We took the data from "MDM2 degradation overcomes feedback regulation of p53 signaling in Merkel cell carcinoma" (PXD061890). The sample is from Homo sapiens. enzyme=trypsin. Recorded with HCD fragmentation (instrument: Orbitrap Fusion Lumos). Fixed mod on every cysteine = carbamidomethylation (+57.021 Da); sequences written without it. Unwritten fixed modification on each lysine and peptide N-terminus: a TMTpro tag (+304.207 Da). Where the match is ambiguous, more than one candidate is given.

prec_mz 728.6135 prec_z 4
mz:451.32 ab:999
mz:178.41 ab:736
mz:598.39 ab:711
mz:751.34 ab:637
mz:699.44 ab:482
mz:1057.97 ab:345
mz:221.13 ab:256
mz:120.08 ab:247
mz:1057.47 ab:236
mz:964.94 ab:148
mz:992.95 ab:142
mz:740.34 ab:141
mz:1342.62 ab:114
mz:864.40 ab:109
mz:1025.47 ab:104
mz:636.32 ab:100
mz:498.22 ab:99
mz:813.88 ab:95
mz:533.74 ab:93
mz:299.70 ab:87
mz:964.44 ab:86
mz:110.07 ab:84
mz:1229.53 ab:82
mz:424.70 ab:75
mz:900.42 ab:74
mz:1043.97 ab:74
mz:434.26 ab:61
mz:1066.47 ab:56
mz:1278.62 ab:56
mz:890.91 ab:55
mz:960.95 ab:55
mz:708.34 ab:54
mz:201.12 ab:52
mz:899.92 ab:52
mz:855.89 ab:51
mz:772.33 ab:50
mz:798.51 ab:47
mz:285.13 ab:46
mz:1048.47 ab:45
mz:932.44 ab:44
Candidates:
#1 ESDDPM(ox)AYIHFTAEGEVTFK [0.99]
Theoretical neutral mass: 2910.4243 Da
Error: +0.2 ppm
Matched intensity: 75%
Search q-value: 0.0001
From protein: Endoplasmin (HSP90B1, P14625)
Residues: 365-384
Species: Homo sapiens
Neutral mass: 2910.425 Da
Order taken from the database: S2-D3, P5-A7
Identified fragments:
m/z 451.32: y1
m/z 598.39: y2
m/z 299.70: y2^2
m/z 699.44: y3
m/z 798.51: y4
m/z 434.26: b1
m/z 636.32: b3
m/z 751.34: b4
m/z 1066.47: b7
m/z 1229.53: b8
m/z 1342.62: b9
m/z 740.34: b10^2
m/z 813.88: b11^2
m/z 864.40: b12^2
m/z 899.92: b13^2
m/z 964.44: b14^2
m/z 992.95: b15^2
m/z 1057.47: b16^2
m/z 1278.62: b9-CH4SO
m/z 890.91: b13-H2O^2
m/z 201.12: int(VT)
m/z 285.13: int(HF)
m/z 110.07: imm H
m/z 120.08: imm F
m/z 900.42: b13^2 isotope
m/z 964.94: b14^2 isotope
m/z 1057.97: b16^2 isotope